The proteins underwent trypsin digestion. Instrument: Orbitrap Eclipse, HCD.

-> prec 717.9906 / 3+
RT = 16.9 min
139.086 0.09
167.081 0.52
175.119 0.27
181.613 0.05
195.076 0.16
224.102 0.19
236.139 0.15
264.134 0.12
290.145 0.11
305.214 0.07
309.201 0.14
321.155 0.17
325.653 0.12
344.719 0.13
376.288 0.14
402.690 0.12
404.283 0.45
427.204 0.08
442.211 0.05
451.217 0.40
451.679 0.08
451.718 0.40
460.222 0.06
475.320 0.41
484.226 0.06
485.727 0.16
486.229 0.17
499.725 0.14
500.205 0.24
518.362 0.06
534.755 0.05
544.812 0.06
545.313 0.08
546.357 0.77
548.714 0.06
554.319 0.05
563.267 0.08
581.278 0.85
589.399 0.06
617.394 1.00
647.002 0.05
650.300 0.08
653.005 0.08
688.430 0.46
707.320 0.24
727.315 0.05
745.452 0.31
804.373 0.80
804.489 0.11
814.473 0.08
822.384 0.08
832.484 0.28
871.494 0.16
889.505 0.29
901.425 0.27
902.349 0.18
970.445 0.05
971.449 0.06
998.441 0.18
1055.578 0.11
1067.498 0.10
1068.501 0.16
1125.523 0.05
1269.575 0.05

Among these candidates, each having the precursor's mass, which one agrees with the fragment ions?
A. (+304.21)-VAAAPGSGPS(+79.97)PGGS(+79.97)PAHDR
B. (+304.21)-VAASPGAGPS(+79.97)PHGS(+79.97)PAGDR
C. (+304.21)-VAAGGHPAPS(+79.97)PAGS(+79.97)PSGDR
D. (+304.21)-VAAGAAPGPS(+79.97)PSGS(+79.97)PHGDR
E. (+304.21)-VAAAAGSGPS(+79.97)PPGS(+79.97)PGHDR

E, that is, (+304.21)-VAAAAGSGPS(+79.97)PPGS(+79.97)PGHDR.

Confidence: firm
Fragment matches: 175.119 (y1+), 290.145 (y2+), 305.214 (whole tag), 325.653 (y6-H3PO4++), 376.288 (a1+), 402.690 (y8-H3PO4++), 404.283 (b1+), 427.204 (y3+), 451.217 (y9-H3PO4++), 451.679 (y8++), 451.718 (y9-H3PO4++ isotope), 475.320 (b2+), 484.226 (y4+), 500.205 (y9++), 518.362 (a3+), 546.357 (b3+), 563.267 (y5-H2O+), 581.278 (y5+), 589.399 (a4+), 617.394 (b4+), 650.300 (y6-H3PO4+), 688.430 (b5+), 707.320 (y7-H3PO4+), 745.452 (b6+), 804.373 (y8-H3PO4+), 804.489 (a7+), 814.473 (b7-H2O+), 832.484 (b7+), 871.494 (b8-H2O+), 889.505 (b8+), 901.425 (y9-H3PO4+), 902.349 (y8+), 1055.578 (b10-H3PO4+)